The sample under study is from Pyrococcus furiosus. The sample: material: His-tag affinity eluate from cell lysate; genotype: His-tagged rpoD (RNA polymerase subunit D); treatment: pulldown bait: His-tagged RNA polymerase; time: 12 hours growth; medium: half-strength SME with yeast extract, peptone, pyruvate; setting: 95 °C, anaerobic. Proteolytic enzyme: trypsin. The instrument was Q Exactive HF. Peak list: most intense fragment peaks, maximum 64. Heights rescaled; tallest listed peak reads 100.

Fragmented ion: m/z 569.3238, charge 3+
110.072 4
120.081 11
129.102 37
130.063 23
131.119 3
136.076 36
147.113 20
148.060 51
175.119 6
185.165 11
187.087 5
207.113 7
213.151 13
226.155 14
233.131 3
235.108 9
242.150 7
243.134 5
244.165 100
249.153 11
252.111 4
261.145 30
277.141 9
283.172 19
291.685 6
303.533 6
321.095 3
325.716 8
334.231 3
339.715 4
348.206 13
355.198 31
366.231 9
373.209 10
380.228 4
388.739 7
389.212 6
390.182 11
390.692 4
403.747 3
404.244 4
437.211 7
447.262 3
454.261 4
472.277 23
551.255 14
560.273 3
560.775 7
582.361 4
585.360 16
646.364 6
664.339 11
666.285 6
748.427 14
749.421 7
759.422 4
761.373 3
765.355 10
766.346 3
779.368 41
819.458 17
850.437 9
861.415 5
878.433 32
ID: KKLEM[Oxidation]LQAYLVEPK
Confidence: 99%
Other possibilities: -
Molecular formula: C78H132N18O22S | Monoisotopic mass: 1704.9484 Da | Intensity explained: 41% | Cleavages seen: 10 of 13 | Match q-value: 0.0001 | Source protein: Fe-S cluster assembly ATPase SufC (sufC, A0A5C0XRP1) | Residues: 146-159 | Protein's organism: Pyrococcus furiosus | Measured neutral mass: 1704.950 Da
Peak annotations: 147.113 y1+; 244.165 y2+; 373.209 y3+; 472.277 y4+; 585.360 y5+; 748.427 y6+; 819.458 y7+; 129.102 b2++; 646.364 b5+; 380.228 b6++; 226.155 y2-H2O+; 355.198 y3-H2O+; 454.261 y4-H2O+; 582.361 b5-CH4SO+; 447.262 internal-AYLV; 136.076 Imm-Y